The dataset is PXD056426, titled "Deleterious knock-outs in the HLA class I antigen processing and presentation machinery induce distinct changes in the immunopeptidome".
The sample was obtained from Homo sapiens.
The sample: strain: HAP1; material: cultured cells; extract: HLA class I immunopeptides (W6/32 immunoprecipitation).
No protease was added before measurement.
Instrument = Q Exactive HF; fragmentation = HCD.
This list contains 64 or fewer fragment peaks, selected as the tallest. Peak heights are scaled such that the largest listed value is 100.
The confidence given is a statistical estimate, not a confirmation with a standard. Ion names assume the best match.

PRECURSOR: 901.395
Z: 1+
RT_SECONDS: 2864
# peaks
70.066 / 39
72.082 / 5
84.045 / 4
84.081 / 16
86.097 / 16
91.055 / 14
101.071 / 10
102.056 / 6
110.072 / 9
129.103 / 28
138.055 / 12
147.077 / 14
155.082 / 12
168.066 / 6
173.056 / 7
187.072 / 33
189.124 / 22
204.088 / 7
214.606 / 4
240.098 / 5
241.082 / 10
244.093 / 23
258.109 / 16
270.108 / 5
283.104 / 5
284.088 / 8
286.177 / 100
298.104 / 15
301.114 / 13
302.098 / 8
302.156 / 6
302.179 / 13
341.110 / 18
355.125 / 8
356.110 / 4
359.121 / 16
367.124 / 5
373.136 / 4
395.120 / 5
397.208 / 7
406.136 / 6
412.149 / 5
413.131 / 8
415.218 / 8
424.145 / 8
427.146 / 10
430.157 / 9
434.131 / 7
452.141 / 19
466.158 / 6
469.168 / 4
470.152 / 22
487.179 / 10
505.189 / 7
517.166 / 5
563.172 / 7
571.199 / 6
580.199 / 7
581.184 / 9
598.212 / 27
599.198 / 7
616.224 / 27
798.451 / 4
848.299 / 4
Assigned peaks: {"imm(P)": 70.066, "imm(E-18)": 84.045, "imm(L/I)": 86.097, "imm(Q)": 101.071, "imm(E)": 102.056, "int. PG": 155.082, "int. GD": 173.056, "b2": 187.072, "y2": 189.124, "int. QE-18": 240.098, "b3": 244.093, "int. QE": 258.109, "int. EGD-18": 284.088, "y3": 286.177, "int. GDQ": 301.114, "int. EGD": 302.098, "b4-18": 341.110, "int. DQE-18": 355.125, "b4": 359.121, "int. DQE": 373.136, "y4-18": 397.208, "y4": 415.218, "int. EGDQ": 430.157, "b5-18": 469.168, "b5-17": 470.152, "b5": 487.179, "b6-18": 598.212, "b6-17": 599.198, "b6": 616.224}
Shortlist:
  GEGDQEPGL (0.90)
  ENENEPLG (0.10)
The fragments do not clearly separate these candidates.
PTMs: none; Chemical formula: C36H56N10O17; Theoretical neutral mass: 900.3825 Da; Matched intensity: 62%; From protein: DnaJ homolog subfamily A member 1 (DNAJA1, P31689); Taxon: Homo sapiens